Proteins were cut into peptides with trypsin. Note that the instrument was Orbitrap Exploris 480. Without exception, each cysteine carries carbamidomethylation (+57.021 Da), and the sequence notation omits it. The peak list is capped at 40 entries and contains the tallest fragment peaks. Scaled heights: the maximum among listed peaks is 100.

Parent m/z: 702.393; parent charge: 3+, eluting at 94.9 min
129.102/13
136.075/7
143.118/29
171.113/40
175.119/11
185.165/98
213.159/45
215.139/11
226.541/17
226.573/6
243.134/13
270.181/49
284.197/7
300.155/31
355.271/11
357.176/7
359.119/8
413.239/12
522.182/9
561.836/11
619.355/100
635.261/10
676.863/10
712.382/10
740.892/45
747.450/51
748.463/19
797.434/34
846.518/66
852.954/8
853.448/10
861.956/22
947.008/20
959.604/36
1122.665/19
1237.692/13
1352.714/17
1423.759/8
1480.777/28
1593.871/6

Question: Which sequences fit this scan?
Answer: VLGLELGADDYIVKPFSIR, 99%

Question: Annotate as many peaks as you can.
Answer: 136.075 [imm. Y]; 143.118 [int(LG-CO)]; 171.113 [int(LG)]; 175.119 [y(1)]; 185.165 [a(2)]; 213.159 [b(2)]; 215.139 [int(LE-CO)]; 243.134 [int(LE)]; 270.181 [b(3)]; 284.197 [int(LGL)]; 300.155 [int(GLE)]; 357.176 [int(LGAD)]; 359.119 [int(GADD)]; 413.239 [int(LGLE)]; 561.836 [y(9)^2]; 619.355 [y(5)]; 676.863 [y(11)^2]; 712.382 [y(12)^2]; 740.892 [y(13)^2]; 747.450 [y(6)]; 797.434 [y(14)^2]; 846.518 [y(7)]; 852.954 [y(15)-H2O^2]; 853.448 [y(15)-NH3^2]; 861.956 [y(15)^2]; 947.008 [y(17)^2]; 959.604 [y(8)]; 1122.665 [y(9)]; 1237.692 [y(10)]; 1352.714 [y(11)]; 1423.759 [y(12)]; 1480.777 [y(13)]; 1593.871 [y(14)]

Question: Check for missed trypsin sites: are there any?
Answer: Zero.